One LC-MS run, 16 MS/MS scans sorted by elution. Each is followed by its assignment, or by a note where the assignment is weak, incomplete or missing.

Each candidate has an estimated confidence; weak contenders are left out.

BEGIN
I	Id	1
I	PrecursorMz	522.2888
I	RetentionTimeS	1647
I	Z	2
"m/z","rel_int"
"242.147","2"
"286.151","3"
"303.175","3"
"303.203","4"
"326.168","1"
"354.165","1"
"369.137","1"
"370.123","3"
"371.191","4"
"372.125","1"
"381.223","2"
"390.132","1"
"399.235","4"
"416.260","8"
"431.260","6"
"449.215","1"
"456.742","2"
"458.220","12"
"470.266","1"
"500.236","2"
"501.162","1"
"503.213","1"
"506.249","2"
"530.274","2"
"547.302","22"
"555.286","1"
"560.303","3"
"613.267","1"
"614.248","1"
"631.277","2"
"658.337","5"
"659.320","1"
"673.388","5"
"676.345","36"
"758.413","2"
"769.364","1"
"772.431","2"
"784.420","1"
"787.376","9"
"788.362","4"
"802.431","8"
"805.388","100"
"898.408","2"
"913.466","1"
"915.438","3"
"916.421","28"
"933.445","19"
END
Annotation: none made
First choice: unassigned

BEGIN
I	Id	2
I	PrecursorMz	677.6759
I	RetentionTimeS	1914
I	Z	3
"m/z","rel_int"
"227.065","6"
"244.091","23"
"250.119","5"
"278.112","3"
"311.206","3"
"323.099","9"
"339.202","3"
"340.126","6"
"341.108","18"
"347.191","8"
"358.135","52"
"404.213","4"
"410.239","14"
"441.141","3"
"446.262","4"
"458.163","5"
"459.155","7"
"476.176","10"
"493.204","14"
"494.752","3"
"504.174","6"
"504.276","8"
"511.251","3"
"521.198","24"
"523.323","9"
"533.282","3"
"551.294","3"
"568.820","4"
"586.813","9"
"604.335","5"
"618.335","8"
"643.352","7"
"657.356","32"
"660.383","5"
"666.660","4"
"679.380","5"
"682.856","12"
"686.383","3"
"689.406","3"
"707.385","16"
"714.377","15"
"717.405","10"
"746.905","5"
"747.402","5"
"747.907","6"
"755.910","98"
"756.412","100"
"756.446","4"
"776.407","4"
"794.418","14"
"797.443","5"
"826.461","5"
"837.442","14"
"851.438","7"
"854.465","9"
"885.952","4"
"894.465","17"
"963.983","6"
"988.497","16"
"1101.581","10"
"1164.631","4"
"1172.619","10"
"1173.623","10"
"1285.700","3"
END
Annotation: y3 +AEK (347.191), y4 +V (446.262), y6 +PN (657.356), y7 +H (794.418), y8 +H(+57.02) (988.497), y8^2+ (494.752), y9 +I (1101.581), y9^2+ (551.294), y10 +A (1172.619), y10^2+ (586.813), y11 +I (1285.700), y11^2+ (643.352), y13^2+ +GA (707.385), y14^2+ +P (755.910), y15^2+ +Y (837.442), y16^2+ +N (894.465), b2 +DQ (244.091), b3 +N (358.135), b4 +Y (521.198), y7-H2O (776.407), y14-H2O^2+ (746.905), y14-NH3^2+ (747.402), y16-NH3^2+ (885.952), b2-NH3 (227.065), b3-H2O (340.126), b3-NH3 (341.108), b4-NH3 (504.174), a4 (493.204), internal-NY-CO (250.119), internal-NY (278.112), internal-PGAI (339.202), internal-PGAIA (410.239), internal-PNVAE (511.251), internal-PGAIAI (523.323), y14-NH3^2+ iso1 (747.907), y14^2+ iso1 (756.412), y10 iso1 (1173.623)
First choice: DQNYPGAIAIH(+57.02)HPNVAEK - 70%; DQNYPGAIAIHH(+57.02)PNVAEK - 5%
The doubt is over which residue is modified.

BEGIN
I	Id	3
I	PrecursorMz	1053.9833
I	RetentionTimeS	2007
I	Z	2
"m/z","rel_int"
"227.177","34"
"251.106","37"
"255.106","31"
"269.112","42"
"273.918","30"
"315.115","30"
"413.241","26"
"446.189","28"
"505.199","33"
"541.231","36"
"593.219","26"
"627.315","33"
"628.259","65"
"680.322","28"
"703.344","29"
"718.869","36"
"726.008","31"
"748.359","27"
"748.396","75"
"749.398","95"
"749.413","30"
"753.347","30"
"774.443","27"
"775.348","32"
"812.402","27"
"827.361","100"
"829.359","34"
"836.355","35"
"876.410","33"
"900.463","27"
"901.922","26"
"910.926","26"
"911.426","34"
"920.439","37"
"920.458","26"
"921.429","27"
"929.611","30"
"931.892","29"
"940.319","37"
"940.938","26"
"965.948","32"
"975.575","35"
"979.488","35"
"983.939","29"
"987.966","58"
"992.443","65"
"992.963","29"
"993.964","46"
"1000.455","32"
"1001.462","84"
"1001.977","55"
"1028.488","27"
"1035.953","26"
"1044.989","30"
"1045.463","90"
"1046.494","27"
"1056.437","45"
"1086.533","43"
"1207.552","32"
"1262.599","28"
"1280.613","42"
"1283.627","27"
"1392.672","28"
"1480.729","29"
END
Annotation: y2 +YS (269.112), y5 +GQS (541.231), y6 +S (628.259), y8 +QA (827.361), b2 +LL (227.177), b4 +EG (413.241), b12 (1280.613), b17^2+ (876.410), b19^2+ +SY (1001.462), y2-H2O (251.106), y18-H2O^2+ (931.892), b12-H2O (1262.599), b15-NH3^2+ (775.348), b18-H2O^2+ (910.926), b18-NH3^2+ (911.426), b19-H2O^2+ (992.443), b19-NH3^2+ (992.963), p-H2O^2+ (1044.989), p-NH3^2+ (1045.463)
First choice: LLEGEDAHLSSQQASGQSYS - 90%
Bonds covered: 8 of 19

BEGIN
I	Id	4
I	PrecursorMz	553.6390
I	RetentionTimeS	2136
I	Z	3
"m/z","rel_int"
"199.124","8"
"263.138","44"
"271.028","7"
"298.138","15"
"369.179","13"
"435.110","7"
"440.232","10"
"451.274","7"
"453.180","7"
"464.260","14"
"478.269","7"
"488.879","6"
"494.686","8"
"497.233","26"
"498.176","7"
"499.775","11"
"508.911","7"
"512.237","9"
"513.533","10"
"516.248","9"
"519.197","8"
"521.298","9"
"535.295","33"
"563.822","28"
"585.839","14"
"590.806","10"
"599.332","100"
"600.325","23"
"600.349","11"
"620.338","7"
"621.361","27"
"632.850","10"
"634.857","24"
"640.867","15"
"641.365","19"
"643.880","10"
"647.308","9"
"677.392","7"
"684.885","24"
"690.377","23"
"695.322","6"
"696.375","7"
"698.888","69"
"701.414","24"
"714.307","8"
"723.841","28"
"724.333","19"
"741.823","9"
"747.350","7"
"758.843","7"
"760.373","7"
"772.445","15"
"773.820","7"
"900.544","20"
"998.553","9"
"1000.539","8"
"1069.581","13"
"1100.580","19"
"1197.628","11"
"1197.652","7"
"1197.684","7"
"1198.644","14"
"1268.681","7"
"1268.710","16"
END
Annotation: y2 +PF (263.138), b9 (900.544), b11^2+ +PE (563.822), b12 +A (1197.684), b12^2+ (599.332), b13 +A (1268.710), b13^2+ (634.857), b14^2+ +Q (698.888), y5-NH3 (516.248), b14-NH3^2+ (690.377), internal-PEA (298.138), internal-PEAA (369.179), internal-PEAAQ (497.233)
First choice: KAPPRPGPVPEAAQPF - 75%

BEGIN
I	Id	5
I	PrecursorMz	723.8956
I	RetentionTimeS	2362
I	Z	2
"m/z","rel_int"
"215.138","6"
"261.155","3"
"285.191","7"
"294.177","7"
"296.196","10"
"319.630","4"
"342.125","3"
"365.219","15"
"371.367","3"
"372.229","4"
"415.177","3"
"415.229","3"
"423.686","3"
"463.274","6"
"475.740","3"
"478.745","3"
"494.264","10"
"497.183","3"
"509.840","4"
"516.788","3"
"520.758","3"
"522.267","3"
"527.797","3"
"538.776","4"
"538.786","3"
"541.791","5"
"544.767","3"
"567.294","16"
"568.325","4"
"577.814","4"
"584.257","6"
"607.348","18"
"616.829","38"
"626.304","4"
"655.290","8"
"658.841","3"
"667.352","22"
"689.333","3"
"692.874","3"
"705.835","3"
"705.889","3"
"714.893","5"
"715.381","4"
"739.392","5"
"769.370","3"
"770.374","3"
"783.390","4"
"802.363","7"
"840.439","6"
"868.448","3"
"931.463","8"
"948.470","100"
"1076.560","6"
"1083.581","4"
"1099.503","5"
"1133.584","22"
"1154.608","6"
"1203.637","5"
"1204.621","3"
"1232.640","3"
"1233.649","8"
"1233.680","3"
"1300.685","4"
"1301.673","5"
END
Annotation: y2 +FK (294.177), y3 +A (365.219), y4 +E (494.264), y5 +I (607.348), y8 +PED (948.470), y9 +K (1076.560), y9^2+ (538.786), y10 +G (1133.584), y10^2+ (567.294), y11 +V (1232.640), y11^2+ (616.829), y12^2+ +T (667.352), b2 +IT (215.138), b8 (840.439), b10^2+ +IE (541.791), b12 +AF (1300.685), y12-NH3^2+ (658.841), b3-H2O (296.196), p-H2O^2+ (714.893), p-NH3^2+ (715.381), internal-VGK (285.191), internal-PEDIE (584.257), internal-PEDIEA (655.290)
First choice: ITVGKPEDIEAFK - 99%
Bonds covered: 10 of 12

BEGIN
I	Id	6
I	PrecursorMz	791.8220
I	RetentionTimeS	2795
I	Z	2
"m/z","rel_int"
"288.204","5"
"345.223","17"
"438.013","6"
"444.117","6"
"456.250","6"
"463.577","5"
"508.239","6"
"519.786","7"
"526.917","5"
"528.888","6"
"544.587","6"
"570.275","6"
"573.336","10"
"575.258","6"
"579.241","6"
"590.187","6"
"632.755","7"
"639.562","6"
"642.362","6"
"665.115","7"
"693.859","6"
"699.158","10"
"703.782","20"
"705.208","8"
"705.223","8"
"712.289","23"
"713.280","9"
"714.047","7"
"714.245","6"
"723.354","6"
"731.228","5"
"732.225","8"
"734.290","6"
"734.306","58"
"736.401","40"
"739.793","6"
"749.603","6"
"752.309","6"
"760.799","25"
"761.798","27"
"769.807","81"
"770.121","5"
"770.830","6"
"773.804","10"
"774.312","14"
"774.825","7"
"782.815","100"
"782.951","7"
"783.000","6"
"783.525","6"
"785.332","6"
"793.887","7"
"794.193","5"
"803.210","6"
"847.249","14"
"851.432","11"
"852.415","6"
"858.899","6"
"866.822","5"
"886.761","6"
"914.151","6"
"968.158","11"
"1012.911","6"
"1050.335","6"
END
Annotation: y2 +LR (288.204), y3 +G (345.223), y5 +VE (573.336), y6 +Y (736.401), y7 +D (851.432), b6 (732.225), b7 +D (847.249), y4-H2O (456.250), p-H2O^2+ (782.815)
First choice: DQGTYEDYVEGLR with a calcium ion in place of two protons (+37.947 Da); the site is not settled - 40%

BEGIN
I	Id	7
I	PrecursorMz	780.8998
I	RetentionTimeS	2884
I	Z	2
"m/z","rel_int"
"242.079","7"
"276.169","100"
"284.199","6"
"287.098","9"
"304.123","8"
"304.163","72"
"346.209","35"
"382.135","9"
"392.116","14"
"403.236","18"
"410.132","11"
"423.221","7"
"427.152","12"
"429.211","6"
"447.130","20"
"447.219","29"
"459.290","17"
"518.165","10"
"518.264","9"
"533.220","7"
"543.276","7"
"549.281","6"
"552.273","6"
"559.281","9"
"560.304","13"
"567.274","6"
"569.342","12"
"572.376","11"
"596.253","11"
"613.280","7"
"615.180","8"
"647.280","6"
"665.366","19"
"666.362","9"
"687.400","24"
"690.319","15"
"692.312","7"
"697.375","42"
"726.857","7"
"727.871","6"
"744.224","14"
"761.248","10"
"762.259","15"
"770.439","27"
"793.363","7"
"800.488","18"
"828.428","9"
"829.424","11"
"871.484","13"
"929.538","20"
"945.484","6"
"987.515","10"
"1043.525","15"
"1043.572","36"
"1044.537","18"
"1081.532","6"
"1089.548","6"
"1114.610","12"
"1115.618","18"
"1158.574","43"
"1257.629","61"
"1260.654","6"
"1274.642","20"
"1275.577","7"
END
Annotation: y4 (447.219), y5 +I (560.304), y7 +PL (770.439), y8 +T (871.484), y10 +GD (1043.525), y11 +D (1158.574), y12 +V (1257.629), b2 +(+57.02)-FV (304.163), b3 +V (403.236), b4 +D (518.264), b6 +GD (690.319), y4-H2O (429.211), y5-NH3 (543.276), a2 (276.169), y10 iso1 (1044.537)
First choice: (+57.02)-FVVDGDTPLIENGK - 75%

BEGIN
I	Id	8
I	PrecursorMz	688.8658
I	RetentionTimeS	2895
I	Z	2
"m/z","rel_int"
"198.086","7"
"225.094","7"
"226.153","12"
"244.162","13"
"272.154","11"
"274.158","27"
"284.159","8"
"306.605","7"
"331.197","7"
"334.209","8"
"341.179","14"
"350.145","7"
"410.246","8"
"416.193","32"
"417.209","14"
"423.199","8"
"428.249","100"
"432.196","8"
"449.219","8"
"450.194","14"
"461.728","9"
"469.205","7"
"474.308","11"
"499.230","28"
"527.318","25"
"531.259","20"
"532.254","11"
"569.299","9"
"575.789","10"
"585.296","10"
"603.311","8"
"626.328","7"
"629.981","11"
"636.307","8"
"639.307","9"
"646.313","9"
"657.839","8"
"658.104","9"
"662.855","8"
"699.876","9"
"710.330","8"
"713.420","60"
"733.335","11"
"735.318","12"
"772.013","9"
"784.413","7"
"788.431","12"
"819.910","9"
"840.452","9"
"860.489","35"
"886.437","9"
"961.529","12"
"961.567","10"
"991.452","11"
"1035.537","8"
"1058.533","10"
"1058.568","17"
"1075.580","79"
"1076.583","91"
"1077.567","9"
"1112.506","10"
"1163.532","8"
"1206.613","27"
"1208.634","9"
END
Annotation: y2 +PK (244.162), y3 +S (331.197), y4 +P (428.249), y5 +V (527.318), y7 +SV (713.420), y8 +F (860.489), y9 +T (961.529), y10 +N (1075.580), y11 +M (1206.613), b3 +(+57.02)-IMN (416.193), y2-H2O (226.153), y4-H2O (410.246), y10-NH3 (1058.568), b4-H2O (499.230), b5-H2O (646.313), b6-H2O (733.335), a2 (274.158), internal-VPS (284.159), internal-NTFS (450.194), y10 iso1 (1076.583)
First choice: (+57.02)-IMNTFSVVPSPK - 75%

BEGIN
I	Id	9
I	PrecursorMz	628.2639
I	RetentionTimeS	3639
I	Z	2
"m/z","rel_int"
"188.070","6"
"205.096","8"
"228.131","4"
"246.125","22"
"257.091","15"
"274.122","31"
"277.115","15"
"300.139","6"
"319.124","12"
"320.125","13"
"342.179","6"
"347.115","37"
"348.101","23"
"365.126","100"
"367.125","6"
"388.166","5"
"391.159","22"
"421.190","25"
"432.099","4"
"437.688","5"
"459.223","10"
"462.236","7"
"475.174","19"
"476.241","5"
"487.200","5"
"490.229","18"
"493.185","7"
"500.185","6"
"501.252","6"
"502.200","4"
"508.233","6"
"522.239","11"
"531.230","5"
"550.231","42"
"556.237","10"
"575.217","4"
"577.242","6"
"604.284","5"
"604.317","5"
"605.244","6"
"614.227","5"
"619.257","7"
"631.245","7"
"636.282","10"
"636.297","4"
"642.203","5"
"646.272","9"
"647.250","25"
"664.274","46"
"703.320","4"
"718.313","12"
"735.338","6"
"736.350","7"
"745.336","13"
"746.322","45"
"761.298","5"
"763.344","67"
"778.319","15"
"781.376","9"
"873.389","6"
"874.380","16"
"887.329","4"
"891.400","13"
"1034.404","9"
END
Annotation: y1 +W (205.096), y2 +C(+57.02) (365.126), y3 +Q (493.185), b2 +C(+57.02)L (274.122), b3 +F (421.190), b4 +E (550.231), b5 +N (664.274), b6 +V (763.344), b7 +Q (891.400), y2-H2O (347.115), y3-H2O (475.174), b5-NH3 (647.250), b6-H2O (745.336), b6-NH3 (746.322), b7-H2O (873.389), b7-NH3 (874.380), b8-NH3 (1034.404), a2 (246.125), a4 (522.239), a5 (636.282), p-H2O^2+ (619.257), internal-FE (277.115), internal-NVQ (342.179), internal-VQC(+57.02) (388.166), internal-FEN (391.159), internal-FENV (490.229)
First choice: C(+57.02)LFENVQC(+57.02)W - 99%
Bonds covered: 7 of 8

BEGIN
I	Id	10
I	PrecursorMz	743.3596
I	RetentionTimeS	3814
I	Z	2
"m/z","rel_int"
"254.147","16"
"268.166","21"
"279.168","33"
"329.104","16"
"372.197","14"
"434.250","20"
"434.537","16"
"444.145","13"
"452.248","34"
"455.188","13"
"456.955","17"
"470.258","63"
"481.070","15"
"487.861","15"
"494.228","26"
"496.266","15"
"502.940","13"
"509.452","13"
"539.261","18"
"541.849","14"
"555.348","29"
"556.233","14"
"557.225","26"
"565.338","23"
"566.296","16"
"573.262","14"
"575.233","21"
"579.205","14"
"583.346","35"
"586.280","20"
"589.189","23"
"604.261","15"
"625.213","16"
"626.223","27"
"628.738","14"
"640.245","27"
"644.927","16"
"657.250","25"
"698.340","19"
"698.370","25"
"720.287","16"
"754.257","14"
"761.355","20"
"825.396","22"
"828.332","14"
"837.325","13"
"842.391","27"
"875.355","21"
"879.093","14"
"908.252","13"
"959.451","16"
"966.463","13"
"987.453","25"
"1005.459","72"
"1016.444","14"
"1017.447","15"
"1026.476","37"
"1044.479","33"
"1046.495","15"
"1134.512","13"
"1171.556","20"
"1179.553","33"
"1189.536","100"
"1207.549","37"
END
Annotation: y2 +FL (279.168), y5 +GSY (586.280), y9 (1016.444), b5 (470.258), b6 +L (583.346), b7 +D (698.370), b11 (1044.479), b12 +Y (1207.549), b5-H2O (452.248), b6-H2O (565.338), b11-H2O (1026.476), b12-H2O (1189.536), a6 (555.348), a12 (1179.553), internal-PAV (268.166), internal-GSYF (455.188), y9 iso1 (1017.447)
First choice: TTPAVLDSDGSYFL - 80%

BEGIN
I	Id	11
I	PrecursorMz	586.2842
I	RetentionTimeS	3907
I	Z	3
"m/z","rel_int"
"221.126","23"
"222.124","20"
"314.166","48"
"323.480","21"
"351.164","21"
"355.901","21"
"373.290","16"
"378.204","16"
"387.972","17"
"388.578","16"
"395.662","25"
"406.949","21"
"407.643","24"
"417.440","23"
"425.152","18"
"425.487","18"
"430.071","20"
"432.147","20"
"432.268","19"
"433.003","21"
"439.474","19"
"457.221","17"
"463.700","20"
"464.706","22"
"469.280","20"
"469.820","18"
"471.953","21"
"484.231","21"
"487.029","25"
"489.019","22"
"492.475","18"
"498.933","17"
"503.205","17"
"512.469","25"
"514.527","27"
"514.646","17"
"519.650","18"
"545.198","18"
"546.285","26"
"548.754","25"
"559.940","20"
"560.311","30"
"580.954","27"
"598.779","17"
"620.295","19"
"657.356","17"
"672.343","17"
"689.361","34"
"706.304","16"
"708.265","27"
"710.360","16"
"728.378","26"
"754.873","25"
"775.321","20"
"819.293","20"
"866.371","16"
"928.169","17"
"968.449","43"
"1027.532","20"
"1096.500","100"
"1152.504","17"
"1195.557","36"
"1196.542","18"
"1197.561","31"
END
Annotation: y4 (560.311), y5 +E (689.361), y7^2+ +DY (484.231), y8 +E (1096.500), y8^2+ (548.754), y9 +V (1195.557), y12^2+ +AEL (754.873), y5-NH3 (672.343), a2 (221.126), internal-DYEH (545.198)
First choice: TFAELVEDYEHYIK - 75%

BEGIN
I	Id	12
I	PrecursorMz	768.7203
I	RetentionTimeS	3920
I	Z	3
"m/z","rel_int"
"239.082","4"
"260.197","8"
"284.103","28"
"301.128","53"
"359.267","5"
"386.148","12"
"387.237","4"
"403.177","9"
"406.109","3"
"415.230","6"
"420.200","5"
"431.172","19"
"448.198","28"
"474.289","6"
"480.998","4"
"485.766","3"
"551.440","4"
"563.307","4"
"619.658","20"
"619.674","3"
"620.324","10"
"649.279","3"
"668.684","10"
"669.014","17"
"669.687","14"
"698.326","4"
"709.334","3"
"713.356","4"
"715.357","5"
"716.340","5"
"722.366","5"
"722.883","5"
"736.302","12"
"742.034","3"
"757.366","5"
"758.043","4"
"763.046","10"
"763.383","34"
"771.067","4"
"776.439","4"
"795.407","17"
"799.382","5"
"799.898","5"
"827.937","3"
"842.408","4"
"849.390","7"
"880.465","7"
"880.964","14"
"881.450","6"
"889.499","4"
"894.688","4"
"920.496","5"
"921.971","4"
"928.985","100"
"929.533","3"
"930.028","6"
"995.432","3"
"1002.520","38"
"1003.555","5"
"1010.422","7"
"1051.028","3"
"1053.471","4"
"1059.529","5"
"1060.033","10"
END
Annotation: y2 +IK (260.197), y3 +V (359.267), y4 +D (474.289), y13^2+ (795.407), y15^2+ +GI (880.465), y16^2+ +P (928.985), y16^3+ (619.658), y17^2+ +F (1002.520), y17^3+ (668.684), y18^2+ +N (1059.529), b2 +WN (301.128), b3 +F (448.198), b6 +PGI (715.357), y9-H2O^2+ (563.307), y12-NH3^2+ (713.356), y18-NH3^2+ (1051.028), b2-NH3 (284.103), b3-NH3 (431.172), b6-NH3 (698.326), a3 (420.200), p-NH3^3+ (763.046), y17^3+ iso1 (669.014), y15^2+ iso1 (880.964), y18^2+ iso1 (1060.033)
First choice: WNFPGIFGNQQQHYLDVIK - 90%
Bonds covered: 8 of 18

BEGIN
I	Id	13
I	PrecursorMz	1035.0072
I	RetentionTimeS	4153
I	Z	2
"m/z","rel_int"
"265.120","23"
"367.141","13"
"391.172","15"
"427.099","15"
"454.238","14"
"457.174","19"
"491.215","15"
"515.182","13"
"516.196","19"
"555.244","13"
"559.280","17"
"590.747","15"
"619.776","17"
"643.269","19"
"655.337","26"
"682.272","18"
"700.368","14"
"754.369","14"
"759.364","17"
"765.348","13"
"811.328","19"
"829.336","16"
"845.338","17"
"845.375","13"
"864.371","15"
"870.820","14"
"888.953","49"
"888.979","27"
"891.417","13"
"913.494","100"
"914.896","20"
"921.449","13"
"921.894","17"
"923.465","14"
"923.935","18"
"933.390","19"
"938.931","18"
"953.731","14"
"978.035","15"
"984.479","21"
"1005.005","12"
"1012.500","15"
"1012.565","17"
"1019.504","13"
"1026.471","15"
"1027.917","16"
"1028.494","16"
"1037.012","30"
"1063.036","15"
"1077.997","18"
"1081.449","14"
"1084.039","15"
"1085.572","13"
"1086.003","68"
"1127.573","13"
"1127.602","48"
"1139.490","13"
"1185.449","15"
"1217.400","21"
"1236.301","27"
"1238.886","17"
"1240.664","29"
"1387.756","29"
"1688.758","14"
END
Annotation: y8 (913.494), y9 +V (1012.565), y10 +D (1127.602), y11 +L (1240.664), y12 +F (1387.756), y15^2+ +PEY (888.953), b5 (682.272), b6 +F (829.336), b6-H2O (811.328), a2 (265.120), internal-PDLDN (555.244), internal-PEYFLD (765.348)
First choice: EYPEYFLDVPDLDNVIK - 90%
Bonds covered: 6 of 16

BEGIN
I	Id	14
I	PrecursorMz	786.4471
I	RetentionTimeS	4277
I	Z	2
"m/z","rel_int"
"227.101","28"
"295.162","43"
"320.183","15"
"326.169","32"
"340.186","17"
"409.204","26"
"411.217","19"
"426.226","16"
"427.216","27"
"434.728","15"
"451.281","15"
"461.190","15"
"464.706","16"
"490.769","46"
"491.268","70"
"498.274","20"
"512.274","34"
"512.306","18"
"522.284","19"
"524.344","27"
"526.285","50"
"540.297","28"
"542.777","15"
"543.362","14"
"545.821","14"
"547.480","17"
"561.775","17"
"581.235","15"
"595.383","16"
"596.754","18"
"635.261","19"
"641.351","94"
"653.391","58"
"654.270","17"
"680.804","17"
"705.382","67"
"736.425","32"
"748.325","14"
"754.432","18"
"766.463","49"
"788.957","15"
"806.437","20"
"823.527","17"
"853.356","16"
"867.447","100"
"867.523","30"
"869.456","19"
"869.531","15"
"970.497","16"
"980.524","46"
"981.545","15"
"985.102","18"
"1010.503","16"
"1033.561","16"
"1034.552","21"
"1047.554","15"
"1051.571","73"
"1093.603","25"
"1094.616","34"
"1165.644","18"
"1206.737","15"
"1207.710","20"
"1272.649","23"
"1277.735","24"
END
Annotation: y2 +LY (295.162), y6 (705.382), y7 +T (806.437), b6 (653.391), b7 +L (766.463), b8 +T (867.523), b10 +PE (1093.603), b12 +IA (1277.735)
First choice: LIPVETLTPEIALY - 65%

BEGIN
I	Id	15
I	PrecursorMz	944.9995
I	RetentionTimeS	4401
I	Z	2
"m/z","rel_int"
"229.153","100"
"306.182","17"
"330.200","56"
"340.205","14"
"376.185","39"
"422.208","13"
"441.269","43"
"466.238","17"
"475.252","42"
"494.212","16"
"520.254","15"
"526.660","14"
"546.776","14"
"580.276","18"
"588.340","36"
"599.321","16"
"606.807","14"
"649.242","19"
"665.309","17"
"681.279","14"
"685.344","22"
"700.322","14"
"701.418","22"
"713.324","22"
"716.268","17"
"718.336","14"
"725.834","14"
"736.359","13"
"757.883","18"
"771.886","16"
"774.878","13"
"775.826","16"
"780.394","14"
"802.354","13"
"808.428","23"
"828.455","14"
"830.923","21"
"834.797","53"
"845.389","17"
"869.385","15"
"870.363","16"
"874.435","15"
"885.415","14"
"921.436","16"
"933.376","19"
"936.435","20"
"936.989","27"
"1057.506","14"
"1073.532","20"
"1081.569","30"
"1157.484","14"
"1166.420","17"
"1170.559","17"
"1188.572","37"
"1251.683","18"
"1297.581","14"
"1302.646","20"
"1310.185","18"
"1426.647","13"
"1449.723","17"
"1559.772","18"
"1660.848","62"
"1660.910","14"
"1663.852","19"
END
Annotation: y2 +PL (229.153), y3 +T (330.200), y7 (808.428), y9 +QH (1073.532), y10 +D (1188.572), b4 (441.269), b5 +F (588.340), b6 +L (701.418), b9 +DQH (1081.569), b13 (1559.772), b13^2+ (780.394), b14 +T (1660.848), b14^2+ (830.923), y10-H2O (1170.559), b13-NH3^2+ (771.886), internal-LDF (376.185), internal-PFSFT (580.276)
First choice: VLLDFLDQHPFSFTPL - 80%

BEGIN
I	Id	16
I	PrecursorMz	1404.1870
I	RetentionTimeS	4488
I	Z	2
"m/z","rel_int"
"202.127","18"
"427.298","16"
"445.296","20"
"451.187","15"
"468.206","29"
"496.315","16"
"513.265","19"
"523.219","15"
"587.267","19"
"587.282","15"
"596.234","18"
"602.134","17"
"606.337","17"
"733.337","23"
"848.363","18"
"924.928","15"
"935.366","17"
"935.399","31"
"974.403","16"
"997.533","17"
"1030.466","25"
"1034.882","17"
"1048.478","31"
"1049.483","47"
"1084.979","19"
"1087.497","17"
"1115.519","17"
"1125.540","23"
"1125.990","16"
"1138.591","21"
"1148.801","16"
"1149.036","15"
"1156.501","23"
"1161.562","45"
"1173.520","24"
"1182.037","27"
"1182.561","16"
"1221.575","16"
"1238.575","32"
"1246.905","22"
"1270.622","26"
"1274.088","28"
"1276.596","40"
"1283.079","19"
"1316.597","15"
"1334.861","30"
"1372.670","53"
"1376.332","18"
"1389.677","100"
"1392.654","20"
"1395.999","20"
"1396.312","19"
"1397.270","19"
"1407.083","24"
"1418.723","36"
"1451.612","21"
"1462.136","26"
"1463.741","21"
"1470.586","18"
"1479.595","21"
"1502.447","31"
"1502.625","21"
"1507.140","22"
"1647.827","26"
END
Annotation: y4 (445.296), y13 (1418.723), b8 (733.337), b9 +D (848.363), b10 +S (935.399), b11 +L (1048.478), b12 +L (1161.562), b13 +D (1276.596), b14 +I (1389.677), y4-H2O (427.298), b6-H2O (587.267), b11-H2O (1030.466)
First choice: LSDSTTGADSLLDISSEADQQDLLSLL - 90%
Bonds covered: 8 of 26

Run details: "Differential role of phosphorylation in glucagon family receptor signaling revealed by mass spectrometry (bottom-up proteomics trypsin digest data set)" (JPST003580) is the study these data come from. Sample origin: Homo sapiens. Sample details: strain: FreeStyle 293-F; material: cells; treatment: vehicle (DMSO); time: 10 min. The proteins had been digested by trypsin.